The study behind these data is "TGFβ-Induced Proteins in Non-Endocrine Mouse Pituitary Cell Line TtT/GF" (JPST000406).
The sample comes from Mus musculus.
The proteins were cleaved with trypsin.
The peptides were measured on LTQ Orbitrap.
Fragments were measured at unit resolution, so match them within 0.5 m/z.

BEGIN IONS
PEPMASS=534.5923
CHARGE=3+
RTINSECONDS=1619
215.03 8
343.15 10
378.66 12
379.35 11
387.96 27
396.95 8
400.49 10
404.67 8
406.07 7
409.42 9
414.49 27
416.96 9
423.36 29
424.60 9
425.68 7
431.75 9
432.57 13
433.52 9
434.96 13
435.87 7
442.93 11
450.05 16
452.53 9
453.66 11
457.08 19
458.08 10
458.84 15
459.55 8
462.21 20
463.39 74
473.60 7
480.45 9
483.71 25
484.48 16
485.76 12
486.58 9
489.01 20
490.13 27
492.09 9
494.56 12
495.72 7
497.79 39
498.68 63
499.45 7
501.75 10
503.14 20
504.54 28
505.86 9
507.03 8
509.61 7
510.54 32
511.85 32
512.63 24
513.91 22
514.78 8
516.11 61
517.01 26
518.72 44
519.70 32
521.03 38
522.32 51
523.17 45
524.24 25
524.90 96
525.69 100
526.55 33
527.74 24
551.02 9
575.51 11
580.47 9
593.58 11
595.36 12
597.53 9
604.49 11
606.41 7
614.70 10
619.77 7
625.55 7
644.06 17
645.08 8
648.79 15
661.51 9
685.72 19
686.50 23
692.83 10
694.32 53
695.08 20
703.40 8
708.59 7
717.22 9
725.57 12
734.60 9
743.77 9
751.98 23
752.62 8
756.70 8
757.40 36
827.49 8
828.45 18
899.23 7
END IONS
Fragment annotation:
- 757.40: y6
- 828.45: y7
- 899.23: y8
- 518.72: y9^2+
- 575.51: y10^2+
- 644.06: y11^2+
- 694.32: y12^2+
- 463.39: y12^3+
- 751.98: y13^2+
- 215.03: b2
- 703.40: b6
- 387.96: b7^2+
- 423.36: b8^2+
- 458.84: b9^2+
- 604.49: b11^2+
- 661.51: b12^2+
- 725.57: b13^2+
Candidates: {"VDTHIHAAAC[+57.0215]MNQK[+6.0201]": "99%"}
PTMs: carbamidomethylation on C10 and a heavy SILAC label on K14 | Molecular formula: C59[13C]6H106N22O21S2 | Cleavages seen: 12 of 13 | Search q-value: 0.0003